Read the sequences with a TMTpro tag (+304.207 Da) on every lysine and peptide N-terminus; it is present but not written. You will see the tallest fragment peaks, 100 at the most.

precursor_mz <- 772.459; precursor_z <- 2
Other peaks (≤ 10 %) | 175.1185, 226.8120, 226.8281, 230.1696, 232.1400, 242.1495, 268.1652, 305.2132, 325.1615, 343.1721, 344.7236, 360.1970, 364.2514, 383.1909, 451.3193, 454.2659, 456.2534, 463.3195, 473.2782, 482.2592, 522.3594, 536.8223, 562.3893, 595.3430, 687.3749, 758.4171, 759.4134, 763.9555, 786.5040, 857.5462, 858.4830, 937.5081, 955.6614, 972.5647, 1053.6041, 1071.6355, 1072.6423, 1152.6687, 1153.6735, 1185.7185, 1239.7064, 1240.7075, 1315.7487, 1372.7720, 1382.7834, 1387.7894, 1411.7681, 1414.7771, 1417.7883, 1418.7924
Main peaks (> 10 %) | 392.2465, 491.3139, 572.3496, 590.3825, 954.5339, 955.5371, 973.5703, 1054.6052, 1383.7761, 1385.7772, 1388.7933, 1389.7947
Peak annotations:
mz,ion
175.12,y1
232.14,y2
268.17,internal PVA
305.21,intact tag
343.17,y3-NH3
360.20,y3
364.25,a1
383.19,internal PVAD
392.25,b1
456.25,y4-NH3
463.32,a2
473.28,y4
482.26,internal PVADV
491.31,b2
562.39,a3
572.35,y5
590.38,b3
595.34,internal PVADVL
687.37,y6
758.42,y7
786.50,b5
857.55,b6
937.51,y9-NH3
954.53,y9
972.56,b7
1053.60,y10
1071.64,b8
1152.67,y11
Shortlist: {"SVVPVADVLQGR": "99%"}
Theoretical neutral mass: 1542.9054 Da
Intensity explained: 36%
Cleavages seen: 10 of 11
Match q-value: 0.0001
Neutral mass: 1542.903 Da

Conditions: The peptides result from digestion with trypsin. The instrument in this experiment was Orbitrap Fusion Lumos.